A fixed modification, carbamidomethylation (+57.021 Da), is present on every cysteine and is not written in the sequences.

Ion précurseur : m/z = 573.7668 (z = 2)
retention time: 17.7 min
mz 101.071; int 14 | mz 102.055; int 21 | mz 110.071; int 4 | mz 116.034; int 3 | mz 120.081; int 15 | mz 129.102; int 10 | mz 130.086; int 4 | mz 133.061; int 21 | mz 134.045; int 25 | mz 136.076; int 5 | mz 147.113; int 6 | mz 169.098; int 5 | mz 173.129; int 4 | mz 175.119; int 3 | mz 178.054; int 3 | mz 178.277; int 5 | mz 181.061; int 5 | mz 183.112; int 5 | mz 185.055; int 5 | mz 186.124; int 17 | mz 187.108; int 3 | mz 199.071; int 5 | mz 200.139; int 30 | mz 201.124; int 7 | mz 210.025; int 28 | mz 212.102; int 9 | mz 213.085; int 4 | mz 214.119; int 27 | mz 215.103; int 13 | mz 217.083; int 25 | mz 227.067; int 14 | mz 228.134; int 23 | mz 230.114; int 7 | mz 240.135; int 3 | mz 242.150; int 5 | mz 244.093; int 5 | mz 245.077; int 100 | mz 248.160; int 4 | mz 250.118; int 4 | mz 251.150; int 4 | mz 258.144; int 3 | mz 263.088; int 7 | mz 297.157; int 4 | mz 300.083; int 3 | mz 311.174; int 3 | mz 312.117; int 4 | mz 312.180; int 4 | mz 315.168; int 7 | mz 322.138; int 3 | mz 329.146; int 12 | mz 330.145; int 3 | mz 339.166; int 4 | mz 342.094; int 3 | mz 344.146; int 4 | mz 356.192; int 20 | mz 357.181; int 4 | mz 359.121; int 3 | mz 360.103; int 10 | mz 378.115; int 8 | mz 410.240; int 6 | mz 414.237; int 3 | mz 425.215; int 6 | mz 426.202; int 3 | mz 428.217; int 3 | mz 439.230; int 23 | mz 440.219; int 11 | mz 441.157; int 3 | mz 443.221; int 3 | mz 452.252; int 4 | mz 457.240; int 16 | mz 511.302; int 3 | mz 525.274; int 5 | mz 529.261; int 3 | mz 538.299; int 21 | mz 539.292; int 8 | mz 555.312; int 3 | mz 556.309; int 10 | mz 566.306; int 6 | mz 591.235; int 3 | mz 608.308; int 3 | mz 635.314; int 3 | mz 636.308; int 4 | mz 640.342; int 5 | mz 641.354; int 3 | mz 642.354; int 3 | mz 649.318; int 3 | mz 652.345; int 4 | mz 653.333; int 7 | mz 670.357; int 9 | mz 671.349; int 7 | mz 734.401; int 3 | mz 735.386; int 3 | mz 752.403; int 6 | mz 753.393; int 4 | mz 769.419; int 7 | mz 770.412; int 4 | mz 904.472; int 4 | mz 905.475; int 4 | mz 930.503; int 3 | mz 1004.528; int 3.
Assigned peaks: [(134.045, "y1 +N[+0.9840]"), (263.088, "y2 +E"), (378.115, "y3 +D"), (228.134, "b2 +NL"), (356.192, "b3 +Q"), (457.240, "b4 +T"), (556.309, "b5 +V"), (670.357, "b6 +N"), (769.419, "b7 +V"), (116.034, "y1-H2O"), (245.077, "y2-H2O"), (360.103, "y3-H2O"), (339.166, "b3-NH3"), (439.230, "b4-H2O"), (440.219, "b4-NH3"), (538.299, "b5-H2O"), (652.345, "b6-H2O"), (200.139, "a2"), (642.354, "a6"), (173.129, "internal TV-CO"), (183.112, "internal TV-H2O"), (186.124, "internal VN-CO"), (187.108, "internal VD-CO"), (201.124, "internal TV"), (212.102, "internal QT-H2O"), (214.119, "internal VN"), (215.103, "internal VD"), (230.114, "internal QT"), (242.150, "internal LQ"), (297.157, "internal TVN-H2O"), (315.168, "internal TVN"), (329.146, "internal NVD"), (344.146, "internal VDE"), (414.237, "internal TVNV"), (428.217, "internal VNVD"), (101.071, "immonium Q"), (102.055, "immonium E")]
Assignment: NLQTVNVDEN[+0.9840] (probable)
Mods: deamidation on N10; Calculated monoisotopic mass: 1145.5200 Da; Precursor error: -0.9 ppm; Explained intensity: 59%; Bonds covered: 8 of 9; Protein's organism: Homo sapiens; Neutral mass: 1145.519 Da; Residues whose order the peaks leave open: N1-L2

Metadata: The sample derives from Homo sapiens. Conditions of this sample: material: sperm; extract: acid-extracted protamines, gel bands of protamine 1 and 2. Enzyme used for proteolysis: trypsin. The measurements were made on Orbitrap Fusion Lumos.